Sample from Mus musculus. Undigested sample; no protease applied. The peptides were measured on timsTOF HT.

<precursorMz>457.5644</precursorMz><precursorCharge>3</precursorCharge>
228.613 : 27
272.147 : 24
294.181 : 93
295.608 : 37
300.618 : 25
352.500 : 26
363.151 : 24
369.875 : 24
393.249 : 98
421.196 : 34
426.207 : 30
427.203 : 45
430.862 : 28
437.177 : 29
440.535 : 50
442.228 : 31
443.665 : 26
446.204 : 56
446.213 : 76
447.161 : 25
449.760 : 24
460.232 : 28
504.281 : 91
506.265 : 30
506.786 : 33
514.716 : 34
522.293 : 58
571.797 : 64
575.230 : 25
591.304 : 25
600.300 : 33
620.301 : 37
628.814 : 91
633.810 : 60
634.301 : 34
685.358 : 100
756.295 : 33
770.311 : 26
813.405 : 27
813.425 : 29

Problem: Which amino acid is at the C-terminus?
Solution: It is lysine (K).

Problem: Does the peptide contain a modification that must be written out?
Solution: Modifications to report: none.

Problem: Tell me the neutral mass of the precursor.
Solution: 1369.671 Da [(m/z − 1.00728) × 3].

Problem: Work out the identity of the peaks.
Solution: {"y2 +FK": 294.181, "y3 +V": 393.249, "y4 +E": 522.293, "y5 +Y": 685.358, "y6 +Q": 813.405, "y9^2 +NSK": 571.797, "y10^2 +G": 600.300, "y11^2 +G": 628.814, "y4-H2O": 504.281, "y8-NH3^2": 506.265, "y10-H2O^2": 591.304, "y11-NH3^2": 620.301}

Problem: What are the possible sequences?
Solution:
  NGGNSKQYEVFK: 0.99

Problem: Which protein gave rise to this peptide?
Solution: Pancreatic triacylglycerol lipase (Pnlip, Q6P8U6), residues 379 to 390.

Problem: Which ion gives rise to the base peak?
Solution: The ion y5 gives the peak at m/z 685.358; it corresponds to the last 5 residues (YEVFK), charge 1+.

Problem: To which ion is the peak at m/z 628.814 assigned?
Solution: The peak at m/z 628.814 is the ion y11^2, which here means the last 11 residues (GGNSKQYEVFK), charge 2+.

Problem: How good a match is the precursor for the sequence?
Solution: The calculated value is m/z 457.5615, and the resulting error is +6.4 ppm.